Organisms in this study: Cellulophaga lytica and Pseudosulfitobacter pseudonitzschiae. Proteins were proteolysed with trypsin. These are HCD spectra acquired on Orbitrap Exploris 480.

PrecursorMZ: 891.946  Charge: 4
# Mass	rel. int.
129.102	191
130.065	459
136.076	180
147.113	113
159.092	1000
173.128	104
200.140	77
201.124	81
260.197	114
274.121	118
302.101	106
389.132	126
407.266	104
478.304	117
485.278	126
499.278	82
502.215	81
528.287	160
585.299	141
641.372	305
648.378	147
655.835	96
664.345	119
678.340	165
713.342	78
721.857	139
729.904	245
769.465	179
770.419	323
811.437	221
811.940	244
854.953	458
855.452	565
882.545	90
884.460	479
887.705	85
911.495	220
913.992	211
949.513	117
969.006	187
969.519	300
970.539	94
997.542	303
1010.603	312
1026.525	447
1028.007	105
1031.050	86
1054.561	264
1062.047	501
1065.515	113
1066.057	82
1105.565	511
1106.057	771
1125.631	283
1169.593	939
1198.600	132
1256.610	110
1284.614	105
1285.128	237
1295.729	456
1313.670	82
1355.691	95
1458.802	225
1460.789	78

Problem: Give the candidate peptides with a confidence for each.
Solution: GSLNRIENLGDWSADDLSYYGLDGAIKYAFLK (confidence 0.99)

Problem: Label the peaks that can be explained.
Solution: 159.092 (imm W); 1169.593 (b11); 1106.057 (y20^2+i); 855.452 (y15^2+i); 1105.565 (y20^2); 1062.047 (y19^2); 884.460 (b8); 854.953 (y15^2); 1295.729 (y12); 1026.525 (y18^2); 770.419 (b7); 1010.603 (y9); 641.372 (b6); 997.542 (b9); 1125.631 (y10); 1054.561 (b10); 729.904 (y13^2); 811.940 (y14^2+i); 1458.802 (y13); 811.437 (y14^2); 911.495 (y16^2); 129.102 (y1-18); 969.006 (y17^2); 136.076 (imm Y); 769.465 (y6); 678.340 (b12^2); 528.287 (b5); 648.378 (y12^2); 585.299 (b11^2); 721.857 (b13^2); 1198.600 (y21^2); 389.132 (internal SADD); 274.121 (internal WS); 478.304 (y4); 260.197 (y2); 147.113 (y1); 302.101 (internal ADD); 1284.614 (y23^2); 407.266 (y3); 173.128 (internal SL-28); 882.545 (y7); 499.278 (b9^2); 201.124 (internal SL); 713.342 (b13-17^2)

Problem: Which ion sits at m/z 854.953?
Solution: The peak at m/z 854.953 belongs to y15^2, i.e. the last 15 residues (SYYGLDGAIKYAFLK), charge 2+.

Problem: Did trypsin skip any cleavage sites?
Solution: It contains 2, located after R5 and K27.

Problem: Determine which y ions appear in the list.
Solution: y1, y2, y3, y4, y6, y7, y9, y10, y12, y13, y14, y15, y16, y17, y18, y19, y20, y21 and y23.

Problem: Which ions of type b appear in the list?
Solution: b5, b6, b7, b8, b9, b10, b11, b12 and b13.